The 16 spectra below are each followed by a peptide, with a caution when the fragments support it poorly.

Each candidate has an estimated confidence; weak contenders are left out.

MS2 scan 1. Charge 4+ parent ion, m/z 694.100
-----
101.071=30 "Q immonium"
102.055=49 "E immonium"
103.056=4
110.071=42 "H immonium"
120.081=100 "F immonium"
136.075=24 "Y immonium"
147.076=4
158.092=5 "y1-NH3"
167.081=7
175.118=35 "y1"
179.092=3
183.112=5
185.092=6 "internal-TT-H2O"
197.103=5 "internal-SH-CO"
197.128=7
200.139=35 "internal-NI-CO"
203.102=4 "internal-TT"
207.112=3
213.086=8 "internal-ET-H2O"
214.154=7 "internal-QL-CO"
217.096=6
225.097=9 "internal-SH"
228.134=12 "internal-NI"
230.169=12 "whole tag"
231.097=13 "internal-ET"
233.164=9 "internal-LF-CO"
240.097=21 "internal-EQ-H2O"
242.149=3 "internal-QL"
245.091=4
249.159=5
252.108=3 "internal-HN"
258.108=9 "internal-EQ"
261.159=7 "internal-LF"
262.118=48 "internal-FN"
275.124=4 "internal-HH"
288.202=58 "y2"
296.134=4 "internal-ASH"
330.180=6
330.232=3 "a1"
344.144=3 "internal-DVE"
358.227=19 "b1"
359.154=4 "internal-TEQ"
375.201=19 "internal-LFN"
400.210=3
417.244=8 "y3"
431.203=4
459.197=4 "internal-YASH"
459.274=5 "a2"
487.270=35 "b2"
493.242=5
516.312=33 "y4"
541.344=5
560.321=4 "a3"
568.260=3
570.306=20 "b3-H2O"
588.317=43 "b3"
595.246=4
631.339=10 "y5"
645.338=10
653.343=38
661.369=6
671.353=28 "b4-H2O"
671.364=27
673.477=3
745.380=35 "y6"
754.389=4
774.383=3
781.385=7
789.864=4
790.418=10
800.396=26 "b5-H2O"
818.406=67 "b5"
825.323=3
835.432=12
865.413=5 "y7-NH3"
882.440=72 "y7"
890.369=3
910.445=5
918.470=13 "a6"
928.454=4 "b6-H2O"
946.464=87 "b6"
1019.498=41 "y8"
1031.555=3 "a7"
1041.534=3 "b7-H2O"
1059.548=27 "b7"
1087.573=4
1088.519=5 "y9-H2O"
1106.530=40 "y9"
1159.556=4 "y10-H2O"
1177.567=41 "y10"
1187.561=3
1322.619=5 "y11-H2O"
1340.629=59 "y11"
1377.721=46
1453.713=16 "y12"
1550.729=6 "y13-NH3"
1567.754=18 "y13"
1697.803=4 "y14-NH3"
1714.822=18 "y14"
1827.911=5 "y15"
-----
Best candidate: [TMT6plex]-QETTEQLFNIYASHHNDVEIR (prob. 99%)
Precursor neutral mass: 2772.371 Da
Order not shown by the fragments: T4-E5

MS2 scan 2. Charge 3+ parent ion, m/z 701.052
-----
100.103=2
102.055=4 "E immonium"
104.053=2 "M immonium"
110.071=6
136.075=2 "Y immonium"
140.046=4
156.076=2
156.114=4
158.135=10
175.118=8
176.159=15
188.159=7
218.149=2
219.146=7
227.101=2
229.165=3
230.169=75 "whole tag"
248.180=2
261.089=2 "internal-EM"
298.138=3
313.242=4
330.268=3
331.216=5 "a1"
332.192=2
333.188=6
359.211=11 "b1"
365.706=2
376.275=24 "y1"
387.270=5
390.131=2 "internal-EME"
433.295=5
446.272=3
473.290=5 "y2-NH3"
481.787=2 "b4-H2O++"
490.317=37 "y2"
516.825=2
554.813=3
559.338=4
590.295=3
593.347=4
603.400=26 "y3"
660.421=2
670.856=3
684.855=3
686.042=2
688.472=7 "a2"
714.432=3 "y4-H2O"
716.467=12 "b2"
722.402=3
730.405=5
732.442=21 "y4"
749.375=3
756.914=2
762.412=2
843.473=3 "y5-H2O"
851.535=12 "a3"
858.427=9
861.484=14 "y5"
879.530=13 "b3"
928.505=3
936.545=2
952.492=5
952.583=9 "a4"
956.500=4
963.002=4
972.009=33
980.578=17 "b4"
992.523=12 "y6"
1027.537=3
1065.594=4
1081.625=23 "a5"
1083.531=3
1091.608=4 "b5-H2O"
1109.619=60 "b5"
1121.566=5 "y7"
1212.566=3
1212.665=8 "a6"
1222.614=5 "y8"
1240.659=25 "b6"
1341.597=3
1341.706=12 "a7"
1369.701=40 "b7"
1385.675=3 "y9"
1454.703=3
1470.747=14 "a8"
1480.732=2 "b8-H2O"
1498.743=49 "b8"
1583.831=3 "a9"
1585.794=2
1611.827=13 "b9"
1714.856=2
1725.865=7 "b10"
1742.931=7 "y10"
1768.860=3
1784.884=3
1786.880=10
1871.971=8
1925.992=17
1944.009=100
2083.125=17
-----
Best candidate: [TMT6plex]-EK[TMT6plex]YTEMEELNK[TMT6plex] (prob. 99%)
Precursor neutral mass: 2100.134 Da
Order not shown by the fragments: none

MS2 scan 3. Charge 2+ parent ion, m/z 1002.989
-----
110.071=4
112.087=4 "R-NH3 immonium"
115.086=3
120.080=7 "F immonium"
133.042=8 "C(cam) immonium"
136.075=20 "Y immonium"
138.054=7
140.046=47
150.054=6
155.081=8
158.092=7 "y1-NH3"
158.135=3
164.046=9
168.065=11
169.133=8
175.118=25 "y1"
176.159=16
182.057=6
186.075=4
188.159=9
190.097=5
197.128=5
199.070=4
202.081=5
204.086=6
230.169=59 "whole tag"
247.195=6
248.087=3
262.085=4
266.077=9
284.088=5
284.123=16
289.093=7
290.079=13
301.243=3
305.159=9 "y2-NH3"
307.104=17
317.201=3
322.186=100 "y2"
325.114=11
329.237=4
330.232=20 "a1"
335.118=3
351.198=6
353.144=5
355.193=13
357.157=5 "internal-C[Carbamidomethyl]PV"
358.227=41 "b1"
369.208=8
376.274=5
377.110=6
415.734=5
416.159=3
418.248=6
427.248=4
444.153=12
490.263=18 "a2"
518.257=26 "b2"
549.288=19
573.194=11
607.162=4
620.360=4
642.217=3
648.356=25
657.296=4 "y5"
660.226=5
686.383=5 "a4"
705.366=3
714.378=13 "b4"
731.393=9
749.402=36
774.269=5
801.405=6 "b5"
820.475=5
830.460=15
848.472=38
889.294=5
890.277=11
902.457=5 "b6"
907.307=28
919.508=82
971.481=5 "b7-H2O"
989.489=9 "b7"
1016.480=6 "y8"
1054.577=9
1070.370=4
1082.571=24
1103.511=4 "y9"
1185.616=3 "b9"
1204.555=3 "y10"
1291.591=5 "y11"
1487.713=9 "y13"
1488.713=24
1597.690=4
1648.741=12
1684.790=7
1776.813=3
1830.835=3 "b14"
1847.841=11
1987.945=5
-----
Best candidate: [TMT6plex]-QC[Carbamidomethyl]PVSTSPVYGYDFR (prob. 99%)
Precursor neutral mass: 2003.963 Da
Order not shown by the fragments: P3-V4, P8-V9, G11-D13

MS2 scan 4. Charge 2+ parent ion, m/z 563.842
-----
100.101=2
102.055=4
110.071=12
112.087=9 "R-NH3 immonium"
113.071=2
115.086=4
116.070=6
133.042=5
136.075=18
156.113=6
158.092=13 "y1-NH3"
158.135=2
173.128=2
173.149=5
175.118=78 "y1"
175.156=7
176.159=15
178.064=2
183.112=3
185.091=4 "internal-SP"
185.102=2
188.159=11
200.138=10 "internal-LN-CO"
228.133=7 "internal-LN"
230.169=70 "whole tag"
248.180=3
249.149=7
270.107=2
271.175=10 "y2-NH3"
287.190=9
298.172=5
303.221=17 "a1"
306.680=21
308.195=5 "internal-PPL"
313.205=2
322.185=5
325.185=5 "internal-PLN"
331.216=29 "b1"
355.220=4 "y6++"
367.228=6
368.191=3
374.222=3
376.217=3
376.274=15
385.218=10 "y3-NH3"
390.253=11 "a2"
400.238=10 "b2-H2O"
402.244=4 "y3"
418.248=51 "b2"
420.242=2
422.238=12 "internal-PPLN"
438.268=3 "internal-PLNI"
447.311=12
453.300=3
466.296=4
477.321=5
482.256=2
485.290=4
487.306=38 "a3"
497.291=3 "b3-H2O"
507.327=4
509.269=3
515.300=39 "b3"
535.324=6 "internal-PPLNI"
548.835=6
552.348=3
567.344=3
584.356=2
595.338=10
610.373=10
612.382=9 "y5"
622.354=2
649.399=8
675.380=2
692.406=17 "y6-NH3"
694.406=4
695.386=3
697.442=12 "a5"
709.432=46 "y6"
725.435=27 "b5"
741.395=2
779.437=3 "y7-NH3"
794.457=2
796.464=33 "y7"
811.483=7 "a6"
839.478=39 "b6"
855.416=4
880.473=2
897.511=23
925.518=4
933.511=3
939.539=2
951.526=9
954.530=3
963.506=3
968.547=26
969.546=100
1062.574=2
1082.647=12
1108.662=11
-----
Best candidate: [TMT6plex]-TSPPLNIR (prob. 95%)
Precursor neutral mass: 1125.669 Da
Order not shown by the fragments: P4-L5

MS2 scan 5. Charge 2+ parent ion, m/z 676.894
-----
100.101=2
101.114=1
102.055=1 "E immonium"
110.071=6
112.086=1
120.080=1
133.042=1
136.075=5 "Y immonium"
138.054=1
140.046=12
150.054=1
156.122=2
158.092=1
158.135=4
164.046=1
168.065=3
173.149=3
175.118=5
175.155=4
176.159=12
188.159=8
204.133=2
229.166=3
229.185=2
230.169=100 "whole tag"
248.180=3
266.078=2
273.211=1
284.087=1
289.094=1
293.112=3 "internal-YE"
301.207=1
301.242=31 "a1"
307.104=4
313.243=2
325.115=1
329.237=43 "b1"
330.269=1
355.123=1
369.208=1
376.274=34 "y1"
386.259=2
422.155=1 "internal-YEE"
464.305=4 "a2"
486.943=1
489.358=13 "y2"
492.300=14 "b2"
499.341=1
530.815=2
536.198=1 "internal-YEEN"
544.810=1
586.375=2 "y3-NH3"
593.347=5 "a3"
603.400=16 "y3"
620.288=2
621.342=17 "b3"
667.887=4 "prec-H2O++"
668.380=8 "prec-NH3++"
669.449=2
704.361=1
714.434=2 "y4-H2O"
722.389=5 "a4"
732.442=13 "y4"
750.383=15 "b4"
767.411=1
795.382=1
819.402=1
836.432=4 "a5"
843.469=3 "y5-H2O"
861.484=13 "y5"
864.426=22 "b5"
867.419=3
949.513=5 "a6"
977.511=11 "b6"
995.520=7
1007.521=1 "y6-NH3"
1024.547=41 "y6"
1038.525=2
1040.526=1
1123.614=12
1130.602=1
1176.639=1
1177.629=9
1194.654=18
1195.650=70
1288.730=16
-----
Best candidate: [TMT6plex]-VYEENLK[TMT6plex] (prob. 99%)
Precursor neutral mass: 1351.773 Da
Order not shown by the fragments: none

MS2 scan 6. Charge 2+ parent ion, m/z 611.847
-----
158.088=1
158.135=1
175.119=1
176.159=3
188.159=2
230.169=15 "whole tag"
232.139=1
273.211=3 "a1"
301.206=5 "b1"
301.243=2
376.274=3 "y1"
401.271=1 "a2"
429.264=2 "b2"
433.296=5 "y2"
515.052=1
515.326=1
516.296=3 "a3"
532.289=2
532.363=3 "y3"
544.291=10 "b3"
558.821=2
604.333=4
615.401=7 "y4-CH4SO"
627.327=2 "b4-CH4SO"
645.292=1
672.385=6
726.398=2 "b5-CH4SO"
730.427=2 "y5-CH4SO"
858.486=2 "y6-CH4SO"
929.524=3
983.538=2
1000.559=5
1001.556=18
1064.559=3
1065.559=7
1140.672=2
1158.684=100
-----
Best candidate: [TMT6plex]-AQDM[Oxidation]VGK[TMT6plex] (prob. 99%)
Precursor neutral mass: 1221.679 Da
Order not shown by the fragments: none

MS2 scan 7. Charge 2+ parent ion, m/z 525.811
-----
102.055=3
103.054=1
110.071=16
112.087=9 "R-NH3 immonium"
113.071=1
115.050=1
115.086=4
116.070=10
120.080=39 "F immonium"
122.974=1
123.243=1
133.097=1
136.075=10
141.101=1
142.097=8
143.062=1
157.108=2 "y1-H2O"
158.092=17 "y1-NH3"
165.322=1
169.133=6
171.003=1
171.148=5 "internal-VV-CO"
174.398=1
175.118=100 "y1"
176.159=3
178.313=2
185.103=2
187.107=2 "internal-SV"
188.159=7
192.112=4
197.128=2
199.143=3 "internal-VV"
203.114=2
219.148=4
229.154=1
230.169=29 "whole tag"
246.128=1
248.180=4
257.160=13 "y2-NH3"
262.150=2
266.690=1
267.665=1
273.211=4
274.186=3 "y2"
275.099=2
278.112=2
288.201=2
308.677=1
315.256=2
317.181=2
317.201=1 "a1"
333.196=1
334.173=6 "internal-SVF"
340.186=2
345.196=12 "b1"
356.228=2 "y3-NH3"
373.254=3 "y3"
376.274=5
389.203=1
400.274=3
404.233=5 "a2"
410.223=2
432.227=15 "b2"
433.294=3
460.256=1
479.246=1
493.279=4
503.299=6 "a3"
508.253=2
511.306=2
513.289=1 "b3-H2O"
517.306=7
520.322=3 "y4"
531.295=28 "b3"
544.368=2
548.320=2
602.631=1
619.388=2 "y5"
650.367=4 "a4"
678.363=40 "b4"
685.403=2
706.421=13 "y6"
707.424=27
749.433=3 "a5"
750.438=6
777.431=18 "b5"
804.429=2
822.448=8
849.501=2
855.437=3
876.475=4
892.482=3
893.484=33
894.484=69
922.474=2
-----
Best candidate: [TMT6plex]-DSVFVVR (prob. 99%)
Precursor neutral mass: 1049.607 Da
Order not shown by the fragments: none

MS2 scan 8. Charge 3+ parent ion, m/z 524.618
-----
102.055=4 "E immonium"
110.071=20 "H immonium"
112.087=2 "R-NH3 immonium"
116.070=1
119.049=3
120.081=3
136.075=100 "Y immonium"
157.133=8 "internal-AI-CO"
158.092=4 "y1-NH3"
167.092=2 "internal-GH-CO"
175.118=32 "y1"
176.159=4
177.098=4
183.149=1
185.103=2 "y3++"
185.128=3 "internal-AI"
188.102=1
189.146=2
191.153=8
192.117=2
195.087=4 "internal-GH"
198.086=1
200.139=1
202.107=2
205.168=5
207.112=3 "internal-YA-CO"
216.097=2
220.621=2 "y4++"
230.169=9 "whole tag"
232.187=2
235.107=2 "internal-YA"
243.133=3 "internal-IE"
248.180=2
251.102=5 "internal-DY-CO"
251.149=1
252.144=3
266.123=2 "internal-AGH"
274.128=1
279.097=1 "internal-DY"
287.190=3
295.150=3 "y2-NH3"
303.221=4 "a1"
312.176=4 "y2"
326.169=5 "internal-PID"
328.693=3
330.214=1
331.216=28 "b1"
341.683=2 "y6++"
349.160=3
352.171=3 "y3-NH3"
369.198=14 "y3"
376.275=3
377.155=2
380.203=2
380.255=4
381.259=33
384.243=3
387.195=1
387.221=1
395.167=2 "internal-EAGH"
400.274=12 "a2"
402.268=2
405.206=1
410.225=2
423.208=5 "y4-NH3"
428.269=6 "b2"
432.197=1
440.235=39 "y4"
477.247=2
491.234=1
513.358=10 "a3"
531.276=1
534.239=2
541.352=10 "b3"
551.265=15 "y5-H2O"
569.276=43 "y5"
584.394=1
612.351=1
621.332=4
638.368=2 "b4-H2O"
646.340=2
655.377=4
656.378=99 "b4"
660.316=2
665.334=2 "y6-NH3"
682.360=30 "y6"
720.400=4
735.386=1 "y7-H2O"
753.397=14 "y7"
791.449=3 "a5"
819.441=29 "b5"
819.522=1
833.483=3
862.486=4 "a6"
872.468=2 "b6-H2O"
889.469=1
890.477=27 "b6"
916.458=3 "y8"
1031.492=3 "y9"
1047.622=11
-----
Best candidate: [TMT6plex]-TPIDYAIEAGHR (prob. 99%)
Precursor neutral mass: 1570.832 Da
Order not shown by the fragments: none

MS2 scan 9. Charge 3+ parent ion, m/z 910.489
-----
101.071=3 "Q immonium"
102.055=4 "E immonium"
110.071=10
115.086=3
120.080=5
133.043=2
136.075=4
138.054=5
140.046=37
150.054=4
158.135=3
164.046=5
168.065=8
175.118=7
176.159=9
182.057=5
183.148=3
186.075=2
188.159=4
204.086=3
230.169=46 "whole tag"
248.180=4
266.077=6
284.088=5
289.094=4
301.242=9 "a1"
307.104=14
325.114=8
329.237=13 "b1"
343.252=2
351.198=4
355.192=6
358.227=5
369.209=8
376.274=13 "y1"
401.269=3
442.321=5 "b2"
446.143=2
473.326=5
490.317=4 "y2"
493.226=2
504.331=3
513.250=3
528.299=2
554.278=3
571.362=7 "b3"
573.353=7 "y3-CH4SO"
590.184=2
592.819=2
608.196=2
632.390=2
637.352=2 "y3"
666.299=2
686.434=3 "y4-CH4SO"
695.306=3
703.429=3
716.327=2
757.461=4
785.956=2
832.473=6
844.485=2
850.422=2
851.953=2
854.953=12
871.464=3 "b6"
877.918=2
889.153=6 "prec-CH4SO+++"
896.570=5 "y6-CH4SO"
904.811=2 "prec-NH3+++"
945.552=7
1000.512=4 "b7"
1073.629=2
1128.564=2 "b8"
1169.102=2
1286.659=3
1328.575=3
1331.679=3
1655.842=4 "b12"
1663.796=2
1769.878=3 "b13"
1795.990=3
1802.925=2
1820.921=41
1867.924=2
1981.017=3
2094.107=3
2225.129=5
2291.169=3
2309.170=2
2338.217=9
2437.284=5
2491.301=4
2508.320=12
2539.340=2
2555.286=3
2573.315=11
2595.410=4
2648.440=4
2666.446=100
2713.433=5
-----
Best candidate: [TMT6plex]-VLEGNEEQIREENPLLM[Oxidation]NK[TMT6plex] (prob. 90%)
Precursor neutral mass: 2728.445 Da
Order not shown by the fragments: G4-E6, I9-E12, P14-L16

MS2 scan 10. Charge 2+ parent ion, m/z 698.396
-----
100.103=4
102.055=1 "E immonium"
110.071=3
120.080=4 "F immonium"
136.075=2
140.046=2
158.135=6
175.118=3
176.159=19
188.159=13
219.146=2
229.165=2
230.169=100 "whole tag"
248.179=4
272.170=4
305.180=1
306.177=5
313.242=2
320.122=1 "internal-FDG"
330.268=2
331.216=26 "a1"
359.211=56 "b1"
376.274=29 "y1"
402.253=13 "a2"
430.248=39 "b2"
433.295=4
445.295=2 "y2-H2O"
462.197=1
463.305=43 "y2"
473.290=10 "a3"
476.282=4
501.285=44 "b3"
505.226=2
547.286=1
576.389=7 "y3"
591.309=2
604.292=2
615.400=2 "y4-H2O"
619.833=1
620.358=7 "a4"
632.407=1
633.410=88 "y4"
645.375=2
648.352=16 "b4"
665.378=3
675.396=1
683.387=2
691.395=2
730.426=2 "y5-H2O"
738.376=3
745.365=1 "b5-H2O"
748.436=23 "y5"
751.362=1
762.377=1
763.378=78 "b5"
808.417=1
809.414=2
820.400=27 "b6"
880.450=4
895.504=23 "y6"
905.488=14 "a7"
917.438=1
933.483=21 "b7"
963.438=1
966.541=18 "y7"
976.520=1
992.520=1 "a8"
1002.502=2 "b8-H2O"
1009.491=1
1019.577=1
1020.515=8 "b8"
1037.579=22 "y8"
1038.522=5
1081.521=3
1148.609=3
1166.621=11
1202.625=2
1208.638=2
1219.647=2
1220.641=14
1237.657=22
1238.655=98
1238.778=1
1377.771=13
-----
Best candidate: [TMT6plex]-EAAFDGISK[TMT6plex] (prob. 99%)
Precursor neutral mass: 1394.777 Da
Order not shown by the fragments: none

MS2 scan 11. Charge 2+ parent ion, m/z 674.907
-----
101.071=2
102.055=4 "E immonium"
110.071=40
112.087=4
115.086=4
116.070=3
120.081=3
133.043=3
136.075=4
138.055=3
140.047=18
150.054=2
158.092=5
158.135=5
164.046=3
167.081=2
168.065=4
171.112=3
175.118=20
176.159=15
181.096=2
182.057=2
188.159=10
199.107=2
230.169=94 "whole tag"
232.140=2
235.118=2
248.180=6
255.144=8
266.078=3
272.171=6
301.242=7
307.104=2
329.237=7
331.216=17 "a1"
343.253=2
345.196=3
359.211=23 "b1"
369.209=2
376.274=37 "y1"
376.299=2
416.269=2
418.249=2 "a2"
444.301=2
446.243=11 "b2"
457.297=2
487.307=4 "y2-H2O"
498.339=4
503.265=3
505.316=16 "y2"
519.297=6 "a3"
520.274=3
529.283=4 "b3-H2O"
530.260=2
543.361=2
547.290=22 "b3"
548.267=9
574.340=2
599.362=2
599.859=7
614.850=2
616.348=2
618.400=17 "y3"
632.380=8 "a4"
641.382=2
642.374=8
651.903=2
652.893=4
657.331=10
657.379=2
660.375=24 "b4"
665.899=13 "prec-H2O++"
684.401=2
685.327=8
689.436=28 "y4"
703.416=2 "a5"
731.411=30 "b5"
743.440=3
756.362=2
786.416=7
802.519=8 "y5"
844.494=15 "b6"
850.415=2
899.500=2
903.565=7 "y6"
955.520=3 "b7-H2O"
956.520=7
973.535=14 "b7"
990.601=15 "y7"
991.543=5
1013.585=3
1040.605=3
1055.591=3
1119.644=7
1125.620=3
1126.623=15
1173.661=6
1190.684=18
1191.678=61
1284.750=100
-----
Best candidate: [TMT6plex]-ESTIALEK[TMT6plex] (prob. 99%)
Precursor neutral mass: 1347.799 Da
Order not shown by the fragments: none

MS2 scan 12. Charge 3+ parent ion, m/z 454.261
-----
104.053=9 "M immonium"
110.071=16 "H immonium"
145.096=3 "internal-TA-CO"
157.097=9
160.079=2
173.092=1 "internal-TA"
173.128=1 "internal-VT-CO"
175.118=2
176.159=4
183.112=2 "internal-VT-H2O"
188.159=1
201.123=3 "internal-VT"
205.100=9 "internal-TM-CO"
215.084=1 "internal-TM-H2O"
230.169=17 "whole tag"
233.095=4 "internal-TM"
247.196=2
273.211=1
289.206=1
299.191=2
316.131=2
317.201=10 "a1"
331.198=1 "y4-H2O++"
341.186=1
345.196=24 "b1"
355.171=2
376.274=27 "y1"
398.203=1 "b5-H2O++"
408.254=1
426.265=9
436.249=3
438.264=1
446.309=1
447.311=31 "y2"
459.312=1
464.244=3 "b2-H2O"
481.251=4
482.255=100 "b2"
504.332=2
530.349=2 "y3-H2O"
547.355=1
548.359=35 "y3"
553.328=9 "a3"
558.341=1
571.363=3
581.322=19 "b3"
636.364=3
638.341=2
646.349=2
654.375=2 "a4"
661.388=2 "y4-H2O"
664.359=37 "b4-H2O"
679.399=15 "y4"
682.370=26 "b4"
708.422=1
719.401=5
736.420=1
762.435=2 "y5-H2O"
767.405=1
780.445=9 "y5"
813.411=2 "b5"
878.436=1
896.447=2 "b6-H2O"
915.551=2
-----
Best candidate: [TMT6plex]-DHVTMTAK[TMT6plex] (prob. 99%)
Precursor neutral mass: 1359.761 Da
Order not shown by the fragments: none

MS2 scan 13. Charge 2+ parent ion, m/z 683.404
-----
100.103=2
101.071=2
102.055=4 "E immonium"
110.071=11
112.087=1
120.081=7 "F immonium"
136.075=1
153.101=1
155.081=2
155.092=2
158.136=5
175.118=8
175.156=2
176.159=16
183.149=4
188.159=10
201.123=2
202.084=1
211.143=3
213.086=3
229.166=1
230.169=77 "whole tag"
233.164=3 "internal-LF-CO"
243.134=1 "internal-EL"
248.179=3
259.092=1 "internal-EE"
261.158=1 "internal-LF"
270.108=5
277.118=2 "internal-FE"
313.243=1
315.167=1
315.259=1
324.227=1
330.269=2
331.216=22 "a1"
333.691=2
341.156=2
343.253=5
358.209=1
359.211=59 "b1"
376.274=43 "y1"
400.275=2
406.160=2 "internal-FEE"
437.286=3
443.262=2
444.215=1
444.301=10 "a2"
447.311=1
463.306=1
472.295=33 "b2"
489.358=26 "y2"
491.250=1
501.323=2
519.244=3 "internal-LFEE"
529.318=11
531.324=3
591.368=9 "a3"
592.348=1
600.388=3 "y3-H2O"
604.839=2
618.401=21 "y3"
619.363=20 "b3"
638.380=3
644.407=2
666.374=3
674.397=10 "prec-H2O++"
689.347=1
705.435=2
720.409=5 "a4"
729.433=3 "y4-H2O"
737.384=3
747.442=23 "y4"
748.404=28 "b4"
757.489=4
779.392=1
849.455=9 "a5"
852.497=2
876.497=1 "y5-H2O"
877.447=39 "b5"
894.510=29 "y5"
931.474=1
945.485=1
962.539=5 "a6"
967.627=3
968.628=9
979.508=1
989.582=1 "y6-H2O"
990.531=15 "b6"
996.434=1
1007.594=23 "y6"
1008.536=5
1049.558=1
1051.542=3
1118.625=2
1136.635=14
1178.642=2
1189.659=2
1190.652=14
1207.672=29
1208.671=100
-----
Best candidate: [TMT6plex]-ELFEELK[TMT6plex] (prob. 60%) or [TMT6plex]-EIFEELK[TMT6plex] (prob. 40%)
I/L variants: identical fragment masses.
Precursor neutral mass: 1364.793 Da

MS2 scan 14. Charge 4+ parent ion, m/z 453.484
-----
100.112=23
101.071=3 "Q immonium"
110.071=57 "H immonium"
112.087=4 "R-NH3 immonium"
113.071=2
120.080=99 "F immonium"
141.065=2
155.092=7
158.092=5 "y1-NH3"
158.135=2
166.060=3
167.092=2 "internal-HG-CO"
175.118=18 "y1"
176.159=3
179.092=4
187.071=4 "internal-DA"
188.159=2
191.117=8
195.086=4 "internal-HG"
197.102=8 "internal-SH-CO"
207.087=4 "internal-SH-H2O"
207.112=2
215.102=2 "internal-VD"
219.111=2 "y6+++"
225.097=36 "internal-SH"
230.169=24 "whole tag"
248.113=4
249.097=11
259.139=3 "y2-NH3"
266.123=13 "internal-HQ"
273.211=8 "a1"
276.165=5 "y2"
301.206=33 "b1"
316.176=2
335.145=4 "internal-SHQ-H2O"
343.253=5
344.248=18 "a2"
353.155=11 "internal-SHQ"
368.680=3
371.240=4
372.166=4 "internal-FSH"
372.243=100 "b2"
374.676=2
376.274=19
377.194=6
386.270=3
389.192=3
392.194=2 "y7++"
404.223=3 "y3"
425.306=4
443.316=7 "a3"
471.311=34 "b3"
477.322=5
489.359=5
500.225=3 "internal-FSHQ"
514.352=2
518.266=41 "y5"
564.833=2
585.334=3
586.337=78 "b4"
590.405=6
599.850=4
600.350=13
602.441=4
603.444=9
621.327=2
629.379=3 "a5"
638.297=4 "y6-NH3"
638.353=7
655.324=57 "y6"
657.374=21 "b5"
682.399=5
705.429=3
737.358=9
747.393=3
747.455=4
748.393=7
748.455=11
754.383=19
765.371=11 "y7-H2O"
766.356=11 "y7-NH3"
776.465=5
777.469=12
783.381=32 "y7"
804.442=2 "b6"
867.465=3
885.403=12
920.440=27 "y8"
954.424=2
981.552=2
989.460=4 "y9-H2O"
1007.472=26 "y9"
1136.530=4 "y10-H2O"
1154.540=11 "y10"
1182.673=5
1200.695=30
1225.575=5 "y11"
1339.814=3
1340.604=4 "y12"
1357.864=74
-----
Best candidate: [TMT6plex]-AAVDAFSHQHGGQTR (prob. 99%)
Precursor neutral mass: 1809.907 Da
Order not shown by the fragments: none

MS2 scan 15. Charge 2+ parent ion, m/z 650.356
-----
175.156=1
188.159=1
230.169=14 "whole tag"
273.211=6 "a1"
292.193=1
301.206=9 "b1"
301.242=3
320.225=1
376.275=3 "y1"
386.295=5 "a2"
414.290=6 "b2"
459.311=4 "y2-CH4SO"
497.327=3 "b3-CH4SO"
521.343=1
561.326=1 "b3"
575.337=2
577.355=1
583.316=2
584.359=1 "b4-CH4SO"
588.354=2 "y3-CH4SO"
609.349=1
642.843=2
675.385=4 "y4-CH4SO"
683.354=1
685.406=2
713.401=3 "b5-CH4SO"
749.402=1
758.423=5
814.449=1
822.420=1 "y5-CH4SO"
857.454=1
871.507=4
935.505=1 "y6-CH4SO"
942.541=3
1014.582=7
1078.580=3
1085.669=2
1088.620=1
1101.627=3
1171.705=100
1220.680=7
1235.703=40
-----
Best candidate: [TMT6plex]-ALM[Oxidation]SEM[Oxidation]K[TMT6plex] (prob. 90%)
Precursor neutral mass: 1298.697 Da
Order not shown by the fragments: S4-M6

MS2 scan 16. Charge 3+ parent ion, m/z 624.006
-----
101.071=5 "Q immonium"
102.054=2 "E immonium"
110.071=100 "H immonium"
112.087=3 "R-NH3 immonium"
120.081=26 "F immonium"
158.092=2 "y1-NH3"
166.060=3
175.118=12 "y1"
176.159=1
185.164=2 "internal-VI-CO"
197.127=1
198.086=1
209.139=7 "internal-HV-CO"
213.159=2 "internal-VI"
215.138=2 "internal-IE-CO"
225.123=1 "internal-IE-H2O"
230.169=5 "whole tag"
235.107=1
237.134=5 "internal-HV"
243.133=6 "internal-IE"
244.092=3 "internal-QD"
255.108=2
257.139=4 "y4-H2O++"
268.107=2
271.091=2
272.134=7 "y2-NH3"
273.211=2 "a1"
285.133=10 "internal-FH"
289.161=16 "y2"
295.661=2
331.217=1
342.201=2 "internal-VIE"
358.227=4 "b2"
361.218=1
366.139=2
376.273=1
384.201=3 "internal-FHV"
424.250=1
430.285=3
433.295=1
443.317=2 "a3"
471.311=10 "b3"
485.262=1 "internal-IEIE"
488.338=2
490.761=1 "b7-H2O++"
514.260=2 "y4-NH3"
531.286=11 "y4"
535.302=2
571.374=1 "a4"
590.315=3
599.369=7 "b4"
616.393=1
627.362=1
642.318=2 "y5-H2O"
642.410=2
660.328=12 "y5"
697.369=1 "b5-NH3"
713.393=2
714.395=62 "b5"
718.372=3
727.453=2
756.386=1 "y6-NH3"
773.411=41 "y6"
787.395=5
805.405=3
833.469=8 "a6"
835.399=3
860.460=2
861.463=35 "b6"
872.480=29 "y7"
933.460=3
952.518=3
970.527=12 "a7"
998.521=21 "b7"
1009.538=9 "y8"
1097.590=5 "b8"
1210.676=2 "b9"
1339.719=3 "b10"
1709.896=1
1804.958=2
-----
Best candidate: [TMT6plex]-AGLQDFHVIEIENR (prob. 99%)
Precursor neutral mass: 1868.996 Da
Order not shown by the fragments: A1-G2, I11-E12

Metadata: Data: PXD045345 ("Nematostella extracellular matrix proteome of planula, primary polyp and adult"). The biological source of the sample is Nematostella vectensis. The digestion used trypsin. The mass spectrometer used for acquisition was Q Exactive.